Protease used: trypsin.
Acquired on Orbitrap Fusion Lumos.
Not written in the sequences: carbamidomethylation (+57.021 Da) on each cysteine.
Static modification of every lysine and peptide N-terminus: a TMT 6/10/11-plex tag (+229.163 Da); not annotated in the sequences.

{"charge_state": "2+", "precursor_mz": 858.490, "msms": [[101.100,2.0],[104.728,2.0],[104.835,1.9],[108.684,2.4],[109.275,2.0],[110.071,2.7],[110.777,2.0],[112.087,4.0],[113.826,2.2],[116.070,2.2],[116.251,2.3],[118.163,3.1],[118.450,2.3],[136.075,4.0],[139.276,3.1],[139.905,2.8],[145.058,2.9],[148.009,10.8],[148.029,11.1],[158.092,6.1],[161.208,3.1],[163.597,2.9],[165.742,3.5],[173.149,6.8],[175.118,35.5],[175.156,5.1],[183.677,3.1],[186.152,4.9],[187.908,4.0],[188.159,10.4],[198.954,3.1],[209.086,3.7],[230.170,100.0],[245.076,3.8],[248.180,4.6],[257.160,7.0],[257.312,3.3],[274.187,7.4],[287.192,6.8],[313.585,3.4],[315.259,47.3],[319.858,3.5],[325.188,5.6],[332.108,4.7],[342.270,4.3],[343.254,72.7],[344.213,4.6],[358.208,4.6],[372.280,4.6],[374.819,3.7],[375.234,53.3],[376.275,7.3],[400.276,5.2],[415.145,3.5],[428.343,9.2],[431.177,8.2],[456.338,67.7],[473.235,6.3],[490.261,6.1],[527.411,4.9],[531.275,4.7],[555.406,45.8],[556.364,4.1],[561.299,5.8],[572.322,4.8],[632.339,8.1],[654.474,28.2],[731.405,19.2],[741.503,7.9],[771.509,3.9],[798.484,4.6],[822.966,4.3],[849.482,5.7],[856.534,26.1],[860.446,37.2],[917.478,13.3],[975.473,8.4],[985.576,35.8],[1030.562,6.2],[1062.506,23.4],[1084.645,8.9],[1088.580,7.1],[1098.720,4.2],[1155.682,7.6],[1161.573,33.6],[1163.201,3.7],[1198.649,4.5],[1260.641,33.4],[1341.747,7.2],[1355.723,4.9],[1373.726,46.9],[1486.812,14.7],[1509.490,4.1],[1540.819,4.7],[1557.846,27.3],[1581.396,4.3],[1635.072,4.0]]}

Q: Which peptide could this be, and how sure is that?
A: IIVVSDEVAADTVR (confident)

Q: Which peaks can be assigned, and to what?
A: 112.087 [imm R-NH3] | 158.092 [y1-NH3+] | 175.118 [y1+] | 230.170 [whole tag] | 245.076 [DE internal] | 257.160 [y2-NH3+] | 274.187 [y2+] | 315.259 [a1+] | 332.108 [SDE internal] | 343.254 [b1+] | 358.208 [y3-NH3+] | 375.234 [y3+] | 428.343 [a2+] | 431.177 [VSDE internal] | 456.338 [b2+] | 473.235 [y4-NH3+] | 490.261 [y4+] | 527.411 [a3+] | 555.406 [b3+] | 561.299 [y5+] | 632.339 [y6+] | 654.474 [b4+] | 731.405 [y7+] | 741.503 [b5+] | 849.482 [parent-H2O++] | 856.534 [b6+] | 860.446 [y8+] | 975.473 [y9+] | 985.576 [b7+] | 1062.506 [y10+] | 1084.645 [b8+] | 1155.682 [b9+] | 1161.573 [y11+] | 1260.641 [y12+] | 1341.747 [b11+] | 1355.723 [y13-H2O+] | 1373.726 [y13+]

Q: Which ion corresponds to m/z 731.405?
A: The signal at m/z 731.405 is annotated y7+: the last 7 residues (VAADTVR), charge 1+.

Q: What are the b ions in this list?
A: b1, b2, b3, b4, b5, b6, b7, b8, b9 and b11.